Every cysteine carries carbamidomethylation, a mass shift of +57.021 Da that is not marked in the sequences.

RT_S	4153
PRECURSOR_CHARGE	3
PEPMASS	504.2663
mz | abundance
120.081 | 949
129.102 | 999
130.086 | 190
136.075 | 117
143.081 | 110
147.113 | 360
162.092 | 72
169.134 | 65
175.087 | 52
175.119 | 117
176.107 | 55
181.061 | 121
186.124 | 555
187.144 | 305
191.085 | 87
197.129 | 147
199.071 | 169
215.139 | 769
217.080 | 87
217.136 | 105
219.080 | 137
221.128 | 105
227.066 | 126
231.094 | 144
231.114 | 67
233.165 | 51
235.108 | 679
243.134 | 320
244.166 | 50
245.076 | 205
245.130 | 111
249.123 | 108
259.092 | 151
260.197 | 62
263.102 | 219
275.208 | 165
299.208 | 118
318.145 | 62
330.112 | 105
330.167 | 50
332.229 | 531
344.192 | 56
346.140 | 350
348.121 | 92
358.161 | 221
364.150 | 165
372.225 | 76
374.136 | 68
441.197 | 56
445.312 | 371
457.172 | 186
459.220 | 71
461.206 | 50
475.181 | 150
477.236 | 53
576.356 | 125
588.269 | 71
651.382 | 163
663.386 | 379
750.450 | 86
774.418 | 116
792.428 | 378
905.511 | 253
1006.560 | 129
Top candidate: LEDFTLESMIGKK
Match confidence: secure, 99%
Modified residues: none
Molecular formula: C67H111N15O22S
Calculated monoisotopic mass: 1509.7749 Da
Share of listed intensity explained: 80%
Protein match: GGDEF domain protein (TDE_1456, Q73MQ2)
Order taken from the database: L1-E2
What each peak is: 120.081 is Imm-F | 129.102 is y1-H2O | 130.086 is y1-NH3 | 147.113 is y1 | 186.124 is internal-GK | 191.085 is internal-SM-CO | 199.071 is internal-ES-H2O | 215.139 is a2 | 217.080 is internal-ES | 217.136 is internal-MI-CO | 219.080 is internal-SM | 221.128 is internal-FT-CO | 227.066 is internal-ED-H2O | 231.114 is internal-FT-H2O | 235.108 is internal-DF-CO | 243.134 is b2 | 245.076 is internal-ED | 245.130 is internal-MI | 249.123 is internal-FT | 263.102 is internal-DF | 275.208 is y2 | 299.208 is internal-IGK | 330.112 is internal-ESM-H2O | 330.167 is a3 | 332.229 is y3 | 346.140 is internal-DFT-H2O | 348.121 is internal-ESM | 358.161 is b3 | 364.150 is internal-DFT | 445.312 is y4 | 461.206 is internal-LESM | 477.236 is internal-DFTL | 576.356 is y5 | 588.269 is b5-H2O | 663.386 is y6 | 774.418 is y7-H2O | 792.428 is y7 | 905.511 is y8 | 1006.560 is y9

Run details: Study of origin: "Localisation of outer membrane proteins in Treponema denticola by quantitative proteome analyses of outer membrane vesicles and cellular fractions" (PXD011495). The biological material was derived from Treponema denticola ATCC 35405. Conditions of this sample: strain: ATCC 35405. The peptides result from digestion with trypsin. Run on Q Exactive.